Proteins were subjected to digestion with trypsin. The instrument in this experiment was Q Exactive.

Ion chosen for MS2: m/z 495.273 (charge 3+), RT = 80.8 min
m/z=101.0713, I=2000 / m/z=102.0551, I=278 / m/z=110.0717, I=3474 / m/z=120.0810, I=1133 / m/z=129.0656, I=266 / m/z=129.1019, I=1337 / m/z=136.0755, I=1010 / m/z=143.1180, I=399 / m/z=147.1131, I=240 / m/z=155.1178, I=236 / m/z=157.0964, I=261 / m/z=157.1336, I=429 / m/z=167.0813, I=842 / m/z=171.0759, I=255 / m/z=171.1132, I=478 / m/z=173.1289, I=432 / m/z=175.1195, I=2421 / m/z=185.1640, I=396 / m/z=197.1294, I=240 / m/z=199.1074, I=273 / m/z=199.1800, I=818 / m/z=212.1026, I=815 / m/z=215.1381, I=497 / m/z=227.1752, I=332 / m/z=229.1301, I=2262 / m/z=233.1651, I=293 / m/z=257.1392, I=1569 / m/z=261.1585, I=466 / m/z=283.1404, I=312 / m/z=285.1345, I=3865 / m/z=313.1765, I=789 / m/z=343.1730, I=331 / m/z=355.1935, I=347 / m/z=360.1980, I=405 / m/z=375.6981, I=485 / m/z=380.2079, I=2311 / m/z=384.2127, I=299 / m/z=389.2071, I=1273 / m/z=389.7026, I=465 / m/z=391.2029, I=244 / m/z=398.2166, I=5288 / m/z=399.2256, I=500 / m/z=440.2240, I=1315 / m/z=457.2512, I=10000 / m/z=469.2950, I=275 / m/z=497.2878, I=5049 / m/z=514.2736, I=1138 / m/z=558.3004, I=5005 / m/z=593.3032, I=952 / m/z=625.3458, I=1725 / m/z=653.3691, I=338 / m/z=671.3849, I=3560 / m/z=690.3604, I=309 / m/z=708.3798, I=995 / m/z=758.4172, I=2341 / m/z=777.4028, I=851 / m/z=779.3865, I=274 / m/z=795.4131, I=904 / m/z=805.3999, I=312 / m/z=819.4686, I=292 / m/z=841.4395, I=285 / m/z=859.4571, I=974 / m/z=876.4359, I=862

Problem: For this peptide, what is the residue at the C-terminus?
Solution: R, that is, arginine.

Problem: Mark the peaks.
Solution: 101.0713 (Imm-Q); 110.0717 (Imm-H); 120.0810 (Imm-F); 171.1132 (int TP-CO); 175.1195 (y1); 197.1294 (int LT-H2O); 199.1074 (int TP); 212.1026 (int PN); 215.1381 (int LT); 229.1301 (y4++); 233.1651 (int FI-CO); 257.1392 (a2); 261.1585 (int FI); 283.1404 (int PNA); 285.1345 (b2); 313.1765 (b5++); 343.1730 (y3-NH3); 360.1980 (y3); 380.2079 (b3-H2O); 398.2166 (b3); 399.2256 (int SLTP); 440.2240 (y4-NH3); 457.2512 (y4); 469.2950 (a4); 497.2878 (b4); 558.3004 (y5); 625.3458 (b5); 653.3691 (y6-H2O); 671.3849 (y6); 708.3798 (b6-H2O); 758.4172 (y7); 795.4131 (b7-H2O); 859.4571 (y8)

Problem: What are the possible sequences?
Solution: HFIVQTSLTPNAR, 0.99

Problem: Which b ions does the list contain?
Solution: b2, b3, b4 and b5.